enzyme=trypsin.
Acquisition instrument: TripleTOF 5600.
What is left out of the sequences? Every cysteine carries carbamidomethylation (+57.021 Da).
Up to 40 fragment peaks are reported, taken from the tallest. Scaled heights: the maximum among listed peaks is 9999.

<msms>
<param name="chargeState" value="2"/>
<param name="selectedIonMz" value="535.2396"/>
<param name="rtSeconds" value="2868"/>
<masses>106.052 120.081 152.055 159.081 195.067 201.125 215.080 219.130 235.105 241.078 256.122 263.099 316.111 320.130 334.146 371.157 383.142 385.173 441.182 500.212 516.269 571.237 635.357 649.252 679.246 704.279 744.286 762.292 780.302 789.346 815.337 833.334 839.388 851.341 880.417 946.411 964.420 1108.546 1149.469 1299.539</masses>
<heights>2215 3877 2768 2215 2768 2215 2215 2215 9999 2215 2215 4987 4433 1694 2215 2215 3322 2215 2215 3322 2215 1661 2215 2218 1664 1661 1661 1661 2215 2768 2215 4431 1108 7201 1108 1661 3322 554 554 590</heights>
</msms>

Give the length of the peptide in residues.
Length: 10 residues.

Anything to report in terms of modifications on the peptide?
No, there is none to report.

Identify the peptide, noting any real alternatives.
DFGEETTALS
Chance of being right: 0.99

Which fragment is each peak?
106.05 y1, 120.08 Imm-F, 201.13 y2-H2O, 219.13 y2, 235.11 a2, 263.10 b2, 316.11 GEE internal, 320.13 b3, 679.25 b6, 762.29 b7-H2O, 780.30 b7, 833.33 b8-H2O, 851.34 b8, 946.41 b9-H2O, 964.42 b9

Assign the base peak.
m/z 235.105 is labelled a2, which refers to the first 2 residues (DF), charge 1+, minus CO.

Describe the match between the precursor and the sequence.
m/z (calc) = 535.2378; error = +3.3 ppm.

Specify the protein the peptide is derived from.
Small ribosomal subunit protein eS12z (RPS12A, Q9S9P1), residues 126 to 135; number of other genes with the same peptide: 1.